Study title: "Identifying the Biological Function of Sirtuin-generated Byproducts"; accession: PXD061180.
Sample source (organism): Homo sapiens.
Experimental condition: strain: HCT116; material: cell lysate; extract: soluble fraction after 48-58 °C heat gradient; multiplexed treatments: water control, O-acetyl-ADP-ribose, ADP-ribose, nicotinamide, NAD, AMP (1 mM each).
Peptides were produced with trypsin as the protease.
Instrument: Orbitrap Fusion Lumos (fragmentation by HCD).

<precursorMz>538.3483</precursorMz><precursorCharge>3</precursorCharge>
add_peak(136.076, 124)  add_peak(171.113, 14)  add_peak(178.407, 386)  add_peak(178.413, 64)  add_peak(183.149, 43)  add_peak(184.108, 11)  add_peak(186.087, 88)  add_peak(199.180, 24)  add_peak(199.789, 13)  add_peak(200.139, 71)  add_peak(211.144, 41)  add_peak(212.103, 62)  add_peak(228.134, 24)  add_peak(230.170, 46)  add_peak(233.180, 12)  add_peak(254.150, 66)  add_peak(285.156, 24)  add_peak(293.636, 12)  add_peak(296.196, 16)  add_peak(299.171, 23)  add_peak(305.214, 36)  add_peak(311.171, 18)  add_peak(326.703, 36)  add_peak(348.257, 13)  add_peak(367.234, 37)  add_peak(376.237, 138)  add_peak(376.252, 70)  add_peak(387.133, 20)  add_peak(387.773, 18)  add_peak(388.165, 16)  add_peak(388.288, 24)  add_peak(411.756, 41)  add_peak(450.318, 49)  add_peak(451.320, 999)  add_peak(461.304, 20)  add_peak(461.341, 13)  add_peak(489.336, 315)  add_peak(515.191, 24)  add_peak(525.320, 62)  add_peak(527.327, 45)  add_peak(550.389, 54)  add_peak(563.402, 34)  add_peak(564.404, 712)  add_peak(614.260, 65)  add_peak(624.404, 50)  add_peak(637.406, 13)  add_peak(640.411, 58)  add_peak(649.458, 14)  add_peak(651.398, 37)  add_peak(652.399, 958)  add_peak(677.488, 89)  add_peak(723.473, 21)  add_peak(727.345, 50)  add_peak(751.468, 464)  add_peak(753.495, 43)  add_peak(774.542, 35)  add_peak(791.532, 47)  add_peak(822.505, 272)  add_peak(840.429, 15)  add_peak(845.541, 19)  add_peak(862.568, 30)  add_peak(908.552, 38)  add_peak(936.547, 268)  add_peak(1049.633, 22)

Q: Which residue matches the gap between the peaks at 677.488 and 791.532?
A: Between the peaks lies a gap of 114.044, matching asparagine (N), for which the residue mass is 114.043.

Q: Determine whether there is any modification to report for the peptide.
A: Yes, record a TMTpro tag on the N-terminus and a TMTpro tag on K9.

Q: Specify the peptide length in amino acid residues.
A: Residues: 9.

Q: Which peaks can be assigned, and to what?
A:
  451.320 y1 +K(tmtpro)
  564.404 y2 +I
  677.488 y3 +L
  791.532 y4 +N
  862.568 y5 +A
  376.252 b1 +(tmtpro)-A
  489.336 b2 +L
  652.399 b3 +Y
  751.468 b4 +V
  822.505 b5 +A
  936.547 b6 +N
  1049.633 b7 +L
  845.541 y5-17
  348.257 a1
  461.341 a2
  624.404 a3
  723.473 a4
  908.552 a6
  171.113 internal VA
  186.087 internal AN
  200.139 internal NL-28
  228.134 internal NL
  285.156 internal VAN
  299.171 internal ANL
  136.076 immonium Y
  305.214 tag ion

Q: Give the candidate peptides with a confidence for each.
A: (tmtpro)-ALYVANLIK(tmtpro) (0.99)

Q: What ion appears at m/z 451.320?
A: The signal at m/z 451.320 corresponds to y1, namely the last residue (K), charge 1+.